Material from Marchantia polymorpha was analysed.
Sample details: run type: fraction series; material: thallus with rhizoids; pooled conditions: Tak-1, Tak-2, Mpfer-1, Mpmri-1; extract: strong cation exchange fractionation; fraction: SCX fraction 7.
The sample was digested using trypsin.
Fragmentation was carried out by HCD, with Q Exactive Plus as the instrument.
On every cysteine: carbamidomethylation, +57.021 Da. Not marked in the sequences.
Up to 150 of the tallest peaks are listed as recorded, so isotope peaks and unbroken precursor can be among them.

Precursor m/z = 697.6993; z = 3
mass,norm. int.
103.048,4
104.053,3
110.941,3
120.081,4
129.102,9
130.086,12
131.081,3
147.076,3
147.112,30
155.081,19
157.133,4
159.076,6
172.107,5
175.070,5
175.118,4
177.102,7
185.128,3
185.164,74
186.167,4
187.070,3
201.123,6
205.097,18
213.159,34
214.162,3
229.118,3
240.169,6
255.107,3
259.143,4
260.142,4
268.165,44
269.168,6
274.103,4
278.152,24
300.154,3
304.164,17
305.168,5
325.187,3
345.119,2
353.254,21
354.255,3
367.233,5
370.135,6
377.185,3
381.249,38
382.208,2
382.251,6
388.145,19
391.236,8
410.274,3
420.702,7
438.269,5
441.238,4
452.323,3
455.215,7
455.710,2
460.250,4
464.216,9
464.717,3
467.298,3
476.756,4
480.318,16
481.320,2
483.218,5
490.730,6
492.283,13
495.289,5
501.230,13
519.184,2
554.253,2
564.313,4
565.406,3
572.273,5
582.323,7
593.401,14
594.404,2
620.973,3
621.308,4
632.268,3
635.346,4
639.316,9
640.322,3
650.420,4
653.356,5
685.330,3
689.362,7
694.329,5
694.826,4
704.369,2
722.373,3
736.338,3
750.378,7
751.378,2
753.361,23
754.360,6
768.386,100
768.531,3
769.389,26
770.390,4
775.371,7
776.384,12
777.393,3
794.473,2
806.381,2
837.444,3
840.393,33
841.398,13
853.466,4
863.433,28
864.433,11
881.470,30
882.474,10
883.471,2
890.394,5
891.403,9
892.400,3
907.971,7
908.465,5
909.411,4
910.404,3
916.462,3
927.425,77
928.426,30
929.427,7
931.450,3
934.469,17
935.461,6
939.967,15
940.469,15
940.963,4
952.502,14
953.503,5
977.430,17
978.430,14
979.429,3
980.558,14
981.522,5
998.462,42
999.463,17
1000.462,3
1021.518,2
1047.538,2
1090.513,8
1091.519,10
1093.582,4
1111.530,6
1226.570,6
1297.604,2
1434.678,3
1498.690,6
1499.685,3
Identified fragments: y1 +K (147.112), y2 +M (278.152), y3 +L (391.236), y4 +T (492.283), y5 +M(ox) (639.316), y6 +N (753.361), y6^2+ (377.185), y7 +S (840.393), y7^2+ (420.702), y8 +S (927.425), y8^2+ (464.216), y9 +A (998.462), y11 +DL (1226.570), y12 +A (1297.604), y15 +GGS (1498.690), y16^2+ +I (806.381), y19^2+ +PGL (939.967), b2 +VL (213.159), b4 +PG (367.233), b5 +L (480.318), b6 +I (593.401), b7 +G (650.420), b9 +GS (794.473), y1-H2O (129.102), y1-NH3 (130.086), y2-H2O (260.142), y5-H2O (621.308), y6-CH4SO (689.362), y6-NH3 (736.338), y8-CH4SO (863.433), y8-H2O (909.411), y8-H2O^2+ (455.215), y9-CH4SO (934.469), y9-H2O^2+ (490.730), y15-CH4SO (1434.678), y19-CH4SO^2+ (907.971), y19-NH3^2+ (931.450), a2 (185.164), a5 (452.323), a6 (565.406), SA-CO internal (131.081), SS-CO internal (147.076), PG internal (155.081), LA-CO internal (157.133), SA internal (159.076), SS internal (175.070), LA internal (185.128), AD internal (187.070), DL-CO internal (201.123), DL internal (229.118), LPG internal (268.165), SAD internal (274.103), ADL internal (300.154), LPGL internal (381.249), PGLIG internal (438.269), PGLIGG internal (495.289), imm. M (104.053), a2 isotope (186.167), b2 isotope (214.162), LPG internal isotope (269.168), LPGL internal isotope (382.251), y8^2+ isotope (464.717), b5 isotope (481.320), b6 isotope (594.404), y5 isotope (640.322), y6 isotope (754.360), y7 isotope (841.398), y8-CH4SO isotope (864.433), y19-CH4SO^2+ isotope (908.465), y8 isotope (928.426), y8 2nd isotope (929.427), y19^2+ isotope (940.469), y19^2+ 2nd isotope (940.963), y9 isotope (999.463), y9 2nd isotope (1000.462), y15 isotope (1499.685)
Peptide call: VLPGLIGGSADLASSNM(ox)TLMK
Confidence: 0.99
Formula: C89H155N23O30S2; Mass error: +0.4 ppm; Organism: Marchantia polymorpha
Likely also present: GFVISDWEGIDR [z=2] - y1 (175.118), b2 (205.097), b3 (304.164), y4 (460.250), y6 (775.371), y7 (890.394), y8 (977.430), y9 (1090.513)